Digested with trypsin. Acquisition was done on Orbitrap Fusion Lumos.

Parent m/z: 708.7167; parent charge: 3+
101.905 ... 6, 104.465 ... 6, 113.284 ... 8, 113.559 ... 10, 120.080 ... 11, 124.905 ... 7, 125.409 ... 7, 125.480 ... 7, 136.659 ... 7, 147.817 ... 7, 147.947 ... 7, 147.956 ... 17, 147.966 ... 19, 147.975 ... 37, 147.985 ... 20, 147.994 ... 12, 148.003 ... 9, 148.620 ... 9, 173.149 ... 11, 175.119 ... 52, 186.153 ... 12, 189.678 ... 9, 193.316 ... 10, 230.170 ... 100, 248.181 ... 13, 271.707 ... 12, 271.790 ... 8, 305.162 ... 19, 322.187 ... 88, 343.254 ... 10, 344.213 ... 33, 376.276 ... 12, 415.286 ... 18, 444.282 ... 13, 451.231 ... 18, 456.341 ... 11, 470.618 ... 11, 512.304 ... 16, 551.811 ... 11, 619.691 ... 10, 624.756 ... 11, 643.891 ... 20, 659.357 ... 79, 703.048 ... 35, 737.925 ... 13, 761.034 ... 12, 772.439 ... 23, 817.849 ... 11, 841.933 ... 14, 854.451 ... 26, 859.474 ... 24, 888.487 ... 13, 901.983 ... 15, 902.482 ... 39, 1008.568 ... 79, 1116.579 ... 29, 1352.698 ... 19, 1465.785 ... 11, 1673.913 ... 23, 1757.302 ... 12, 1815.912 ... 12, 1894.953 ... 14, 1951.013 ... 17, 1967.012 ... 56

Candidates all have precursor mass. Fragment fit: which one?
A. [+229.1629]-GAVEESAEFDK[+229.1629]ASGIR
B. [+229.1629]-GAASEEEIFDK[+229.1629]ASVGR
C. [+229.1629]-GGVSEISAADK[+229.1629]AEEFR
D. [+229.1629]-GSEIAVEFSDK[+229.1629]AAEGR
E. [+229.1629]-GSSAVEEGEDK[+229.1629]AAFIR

C; [+229.1629]-GGVSEISAADK[+229.1629]AEEFR.

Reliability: firm
Identified fragments: 230.170 [intact tag], 322.187 [y2], 1008.568 [y6], 659.357 [b5], 175.119 [y1], 703.048 [precursor-NH3 3+], 344.213 [b2], 1116.579 [b10], 859.474 [b7], 772.439 [b6], 1673.913 [b13], 1352.698 [y10], 305.162 [y2-NH3], 415.286 [a3], 451.231 [y3], 512.304 [b4-H2O], 901.983 [b14 2+], 120.080 [Imm-F], 1465.785 [y11]